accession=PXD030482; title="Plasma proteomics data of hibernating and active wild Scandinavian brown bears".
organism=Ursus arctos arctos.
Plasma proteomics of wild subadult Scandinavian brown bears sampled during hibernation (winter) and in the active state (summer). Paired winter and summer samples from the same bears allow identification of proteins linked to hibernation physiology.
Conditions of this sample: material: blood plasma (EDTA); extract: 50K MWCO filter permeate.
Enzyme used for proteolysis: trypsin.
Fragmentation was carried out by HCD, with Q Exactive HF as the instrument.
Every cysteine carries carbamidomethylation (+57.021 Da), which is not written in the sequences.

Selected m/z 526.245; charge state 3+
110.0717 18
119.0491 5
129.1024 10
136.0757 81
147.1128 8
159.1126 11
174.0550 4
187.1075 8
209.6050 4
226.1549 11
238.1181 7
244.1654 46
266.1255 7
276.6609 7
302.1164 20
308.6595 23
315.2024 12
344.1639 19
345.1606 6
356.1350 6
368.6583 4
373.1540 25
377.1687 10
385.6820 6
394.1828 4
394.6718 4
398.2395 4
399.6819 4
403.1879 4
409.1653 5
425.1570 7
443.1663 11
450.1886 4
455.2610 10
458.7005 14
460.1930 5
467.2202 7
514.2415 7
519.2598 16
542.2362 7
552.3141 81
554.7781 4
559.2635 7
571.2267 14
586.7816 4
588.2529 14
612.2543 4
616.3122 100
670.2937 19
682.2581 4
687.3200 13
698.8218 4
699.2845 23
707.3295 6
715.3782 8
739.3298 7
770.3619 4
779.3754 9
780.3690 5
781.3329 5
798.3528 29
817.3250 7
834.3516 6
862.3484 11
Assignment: VSW[Dioxidation]HQQYPGM[Oxidation]APK, probability 80%; else VSW[Dioxidation]HQQYP[Oxidation]GMAPK, probability 5%
Too few site-determining ions to place the modification firmly.
Assignments for the leading candidate:
* 110.07 = immonium H
* 129.10 = y1-H2O
* 136.08 = immonium Y
* 147.11 = y1
* 159.11 = a2
* 187.11 = b2
* 226.15 = y2-H2O
* 244.17 = y2
* 266.13 = int. HQ
* 276.66 = y6-CH4SO²⁺
* 302.12 = int. PGM[Oxidation]
* 308.66 = y6²⁺
* 315.20 = y3
* 356.14 = int. W[Dioxidation]H
* 373.15 = int. PGM[Oxidation]A
* 394.18 = int. HQQ
* 398.24 = y4-CH4SO
* 399.68 = b6²⁺
* 425.16 = int. SW[Dioxidation]H-H2O
* 443.17 = int. SW[Dioxidation]H
* 455.26 = y5-CH4SO
* 514.24 = a4
* 519.26 = y5
* 542.24 = b4
* 552.31 = y6-CH4SO
* 554.78 = y10-CH4SO²⁺
* 571.23 = int. SW[Dioxidation]HQ
* 586.78 = y10²⁺
* 612.25 = int. W[Dioxidation]HQQ
* 616.31 = y6
* 670.29 = b5
* 707.33 = y12-CH4SO²⁺
* 715.38 = y7-CH4SO
* 739.33 = y12²⁺
* 770.36 = a6
* 779.38 = y7
* 781.33 = b6-NH3
* 798.35 = b6